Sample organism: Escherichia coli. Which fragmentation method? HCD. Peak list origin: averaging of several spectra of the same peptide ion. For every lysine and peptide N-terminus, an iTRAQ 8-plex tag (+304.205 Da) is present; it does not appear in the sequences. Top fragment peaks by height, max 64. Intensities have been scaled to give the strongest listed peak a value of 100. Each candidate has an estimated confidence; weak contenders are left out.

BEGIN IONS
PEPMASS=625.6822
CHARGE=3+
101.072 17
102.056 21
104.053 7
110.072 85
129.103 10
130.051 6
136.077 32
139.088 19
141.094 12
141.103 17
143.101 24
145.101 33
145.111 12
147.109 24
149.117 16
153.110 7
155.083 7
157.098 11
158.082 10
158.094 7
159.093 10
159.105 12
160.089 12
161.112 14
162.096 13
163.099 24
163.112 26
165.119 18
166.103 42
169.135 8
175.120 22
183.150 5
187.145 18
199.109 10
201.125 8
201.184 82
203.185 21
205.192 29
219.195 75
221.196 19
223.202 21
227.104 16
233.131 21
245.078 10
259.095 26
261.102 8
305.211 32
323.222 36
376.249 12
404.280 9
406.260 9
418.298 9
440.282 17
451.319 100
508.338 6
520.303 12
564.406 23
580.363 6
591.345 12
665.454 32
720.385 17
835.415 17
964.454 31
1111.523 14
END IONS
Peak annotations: 451.319: y1; 564.406: y2; 665.454: y3; 406.260: b1; 520.303: b2; 591.345: b3; 720.385: b4; 835.415: b5; 964.454: b6; 1111.523: b7; 102.056: imm(E); 305.211: cleaved tag
Proposed peptides:
1. TNAEN(+0.98)EFVTIK - 99%
PTMs: deamidation on N5 | Elemental formula: C69[13C]14H135N19[15N]2O27 | Calculated mass: 1874.0247 Da | Explained intensity: 24% | Order taken from the database: none